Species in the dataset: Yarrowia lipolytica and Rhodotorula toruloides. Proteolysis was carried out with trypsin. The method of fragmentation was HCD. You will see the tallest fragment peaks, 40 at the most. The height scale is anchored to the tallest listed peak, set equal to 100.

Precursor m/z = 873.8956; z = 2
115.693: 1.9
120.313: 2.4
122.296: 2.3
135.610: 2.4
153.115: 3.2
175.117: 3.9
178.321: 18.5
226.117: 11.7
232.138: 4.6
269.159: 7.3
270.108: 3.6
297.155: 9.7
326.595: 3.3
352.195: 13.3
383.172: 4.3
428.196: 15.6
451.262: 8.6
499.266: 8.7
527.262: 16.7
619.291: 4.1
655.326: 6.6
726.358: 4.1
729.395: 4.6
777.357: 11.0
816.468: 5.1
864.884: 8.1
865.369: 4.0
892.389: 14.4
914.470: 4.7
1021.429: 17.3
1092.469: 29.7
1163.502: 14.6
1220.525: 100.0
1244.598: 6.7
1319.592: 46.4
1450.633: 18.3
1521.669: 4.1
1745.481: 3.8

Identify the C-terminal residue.
It is arginine (R).

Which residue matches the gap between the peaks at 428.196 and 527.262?
Gap: 99.066 | Match: valine (V) | Residue mass: 99.068

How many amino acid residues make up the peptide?
18 residues in total.

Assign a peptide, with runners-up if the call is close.
  GPAAMVGAAEDASNGSWR (very strong)

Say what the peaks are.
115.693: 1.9 none
120.313: 2.4 none
122.296: 2.3 none
135.610: 2.4 none
153.115: 3.2 none
175.117: 3.9 y1
178.321: 18.5 none
226.117: 11.7 b3
232.138: 4.6 none
269.159: 7.3 a4
270.108: 3.6 none
297.155: 9.7 b4
326.595: 3.3 none
352.195: 13.3 none
383.172: 4.3 none
428.196: 15.6 b5
451.262: 8.6 none
499.266: 8.7 a6
527.262: 16.7 b6
619.291: 4.1 y5
655.326: 6.6 b8
726.358: 4.1 b9
729.395: 4.6 none
777.357: 11.0 y7
816.468: 5.1 none
864.884: 8.1 p-H2O(2+)
865.369: 4.0 none
892.389: 14.4 y8
914.470: 4.7 none
1021.429: 17.3 y9
1092.469: 29.7 y10
1163.502: 14.6 y11
1220.525: 100.0 y12
1244.598: 6.7 none
1319.592: 46.4 y13
1450.633: 18.3 y14
1521.669: 4.1 y15
1745.481: 3.8 none

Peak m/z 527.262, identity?
m/z 527.262 = b6; the first 6 residues (GPAAMV), charge 1+.

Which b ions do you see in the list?
b3, b4, b5, b6, b8 and b9.